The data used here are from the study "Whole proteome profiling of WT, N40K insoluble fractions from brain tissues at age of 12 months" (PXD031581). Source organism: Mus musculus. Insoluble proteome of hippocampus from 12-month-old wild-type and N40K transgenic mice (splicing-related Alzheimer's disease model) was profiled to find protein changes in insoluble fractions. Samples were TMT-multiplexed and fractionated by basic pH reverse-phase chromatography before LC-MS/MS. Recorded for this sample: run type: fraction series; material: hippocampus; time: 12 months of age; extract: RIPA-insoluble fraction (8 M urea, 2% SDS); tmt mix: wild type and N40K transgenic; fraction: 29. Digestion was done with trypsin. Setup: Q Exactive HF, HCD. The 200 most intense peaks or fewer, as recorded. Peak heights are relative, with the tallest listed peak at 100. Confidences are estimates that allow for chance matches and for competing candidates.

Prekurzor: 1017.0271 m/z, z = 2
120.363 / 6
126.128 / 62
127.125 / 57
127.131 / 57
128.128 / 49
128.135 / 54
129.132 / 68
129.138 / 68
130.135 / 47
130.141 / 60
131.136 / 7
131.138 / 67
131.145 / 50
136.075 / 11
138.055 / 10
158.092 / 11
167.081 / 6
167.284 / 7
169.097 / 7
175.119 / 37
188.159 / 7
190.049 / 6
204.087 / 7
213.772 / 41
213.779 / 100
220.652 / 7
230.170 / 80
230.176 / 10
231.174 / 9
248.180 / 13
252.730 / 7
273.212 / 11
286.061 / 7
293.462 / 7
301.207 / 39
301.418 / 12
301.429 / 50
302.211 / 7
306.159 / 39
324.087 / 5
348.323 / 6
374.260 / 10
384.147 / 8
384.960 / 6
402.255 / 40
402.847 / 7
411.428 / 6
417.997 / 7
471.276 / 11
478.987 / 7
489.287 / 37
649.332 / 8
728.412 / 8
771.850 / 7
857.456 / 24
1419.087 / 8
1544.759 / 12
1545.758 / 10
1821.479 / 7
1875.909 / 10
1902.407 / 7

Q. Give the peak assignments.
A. 175.119: y1 +R; 306.159: y2 +M; 649.332: y5 +LTE; 1544.759: y14; 301.207: b1 +[TMT6plex]-A; 402.255: b2 +T; 489.287: b3 +S; 728.412: b6 +PAA; 857.456: b7 +E; 158.092: y1-NH3; 471.276: b3-H2O; 273.212: a1; 374.260: a2; 230.170: whole tag; 126.128: reporter; 127.125: reporter; 127.131: reporter; 128.128: reporter; 128.135: reporter; 129.132: reporter; 129.138: reporter; 130.135: reporter; 130.141: reporter; 131.136: reporter; 131.138: reporter; 131.145: reporter; 231.174: whole tag isotope; 302.211: b1 isotope; 1545.758: y14 isotope

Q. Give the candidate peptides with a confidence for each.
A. [TMT6plex]-ATSPAAELSPTELTEMR [99%]

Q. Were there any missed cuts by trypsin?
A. None.

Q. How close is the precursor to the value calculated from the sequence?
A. Against the calculated m/z of 1017.0248, the error is +2.3 ppm.